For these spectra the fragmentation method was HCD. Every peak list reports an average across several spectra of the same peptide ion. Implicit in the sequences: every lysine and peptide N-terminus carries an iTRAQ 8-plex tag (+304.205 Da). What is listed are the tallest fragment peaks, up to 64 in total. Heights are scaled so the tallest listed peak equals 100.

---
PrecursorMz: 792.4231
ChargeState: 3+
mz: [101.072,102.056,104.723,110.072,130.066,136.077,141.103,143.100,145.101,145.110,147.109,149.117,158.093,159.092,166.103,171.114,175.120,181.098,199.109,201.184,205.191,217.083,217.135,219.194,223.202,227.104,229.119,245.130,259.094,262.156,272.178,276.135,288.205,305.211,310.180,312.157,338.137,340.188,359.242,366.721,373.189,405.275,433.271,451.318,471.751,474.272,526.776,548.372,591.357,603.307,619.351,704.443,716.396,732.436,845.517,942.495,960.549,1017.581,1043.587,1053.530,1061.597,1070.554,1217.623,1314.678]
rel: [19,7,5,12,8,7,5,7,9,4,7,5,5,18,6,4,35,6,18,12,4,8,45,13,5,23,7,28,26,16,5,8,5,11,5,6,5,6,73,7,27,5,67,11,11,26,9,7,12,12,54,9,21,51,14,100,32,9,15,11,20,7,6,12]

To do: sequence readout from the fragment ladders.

Given a precursor m/z of 792.4231 and a charge of 3+, the neutral mass equals 2374.247 Da.

y ladder, read from the C-terminal end, beginning with water plus a proton (19.018):
y1 175.120: +156.102 = R
y2 288.205: +113.085 = L/I
y3 359.242: +71.037 = A
y4 474.272: +115.030 = a gap consistent with D
y5 603.307: +129.035 = E
y6 716.396: +113.089 = L/I
y8 942.495: +226.099 = maybe E + P; order not shown
y9 1070.554: +128.059 = Q
y10 1217.623: +147.069 = F
y11 1314.678: +97.055 = P
Step from the final y ion to the whole peptide (MH+): 1060.58 = a gap that this step does not resolve

Take a proton (1.007) as the start and read the b series from the N-terminus:
b1 433.271: +432.264 = Q with the terminal +304.21
b2 619.351: +186.080 = W
b3 732.436: +113.085 = L/I
b4 845.517: +113.081 = L/I
b5 960.549: +115.032 = D
b6 1061.597: +101.048 = T

What the steps support is QWLLDTPFQ[226.099 Da]LE[115.030 Da]ALR; they leave the rest open. Read L as L or I.

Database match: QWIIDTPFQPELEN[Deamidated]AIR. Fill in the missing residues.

- PE: calculated 226.095, observed 226.099
- N[Deamidated]: calculated 115.027, observed 115.030
Total: 2374.248 Da calculated, 2374.247 Da from the precursor.

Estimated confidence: almost certain, 99%
Peak annotations: 175.12 [y1], 288.21 [y2], 359.24 [y3], 474.27 [y4], 603.31 [y5], 716.40 [y6], 942.50 [y8], 471.75 [y8^2], 1070.55 [y9], 1217.62 [y10], 1314.68 [y11], 433.27 [b1], 619.35 [b2], 732.44 [b3], 845.52 [b4], 960.55 [b5], 1061.60 [b6], 158.09 [y1-NH3], 1053.53 [y9-NH3], 526.78 [y9-H2O^2], 1043.59 [b6-H2O], 405.28 [a1], 591.36 [a2], 704.44 [a3], 171.11 [internal-TP-CO], 181.10 [internal-TP-H2O], 199.11 [internal-TP], 217.08 [internal-DT], 217.14 [internal-PF-CO], 227.10 [internal-PE], 229.12 [internal-ID], 245.13 [internal-PF], 276.14 [internal-FQ], 340.19 [internal-PEL], 373.19 [internal-PFQ], 101.07 [immonium Q], 102.06 [immonium E], 159.09 [immonium W], 305.21 [cleaved tag]